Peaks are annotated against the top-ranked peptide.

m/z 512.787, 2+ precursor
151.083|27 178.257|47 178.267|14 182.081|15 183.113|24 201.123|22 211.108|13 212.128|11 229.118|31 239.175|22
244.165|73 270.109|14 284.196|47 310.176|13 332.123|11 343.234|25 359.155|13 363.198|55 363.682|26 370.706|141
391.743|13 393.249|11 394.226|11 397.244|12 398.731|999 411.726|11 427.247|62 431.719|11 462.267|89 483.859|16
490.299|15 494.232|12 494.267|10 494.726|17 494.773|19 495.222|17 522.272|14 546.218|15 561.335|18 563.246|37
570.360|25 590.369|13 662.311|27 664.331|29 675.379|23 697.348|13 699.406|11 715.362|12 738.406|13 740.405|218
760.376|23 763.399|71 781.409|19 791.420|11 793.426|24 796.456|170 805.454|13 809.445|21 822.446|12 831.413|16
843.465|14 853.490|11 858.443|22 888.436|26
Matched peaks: 398.73 y_8^2, 796.46 y_8, 244.17 y_2, 763.40 b_8-H2O, 229.12 b_2, 664.33 b_7-H2O, 570.36 y_6, 343.23 y_3, 201.12 a_2, 781.41 b_8, 211.11 b_2-H2O, 699.41 y_7
Top hit: EVPEGGLVPK 95%
Formula: C46H77N11O15 | Theoretical neutral mass: 1023.5601 Da | Share of listed intensity explained: 52% | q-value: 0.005 | From protein: SEC14-like protein 1 (SEC14L1, Q92503) | Residues: 494-503 | Taxon: Homo sapiens | Stretches of unproven order: E1-V2, G5-L7, P9-K10
Probably co-isolated: DSFNVVSTR (2+, m/z 512.76): 363.20 y_3, 462.27 y_4, 561.34 y_5, 563.25 b_5, 662.31 b_6, 675.38 y_6, 822.45 y_7

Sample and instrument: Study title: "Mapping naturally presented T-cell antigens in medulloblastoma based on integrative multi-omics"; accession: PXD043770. Sample species: Homo sapiens. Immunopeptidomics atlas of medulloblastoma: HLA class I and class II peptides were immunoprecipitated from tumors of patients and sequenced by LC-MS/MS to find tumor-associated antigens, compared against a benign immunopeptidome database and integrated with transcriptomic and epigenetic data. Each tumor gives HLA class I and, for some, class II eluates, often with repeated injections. The sample: material: brain tumor tissue; clinical group: medulloblastoma; extract: HLA class I immunoprecipitation (W6/32). The analysis was done without digesting the sample with a protease. Which instrument and fragmentation? Orbitrap Fusion Lumos and CID.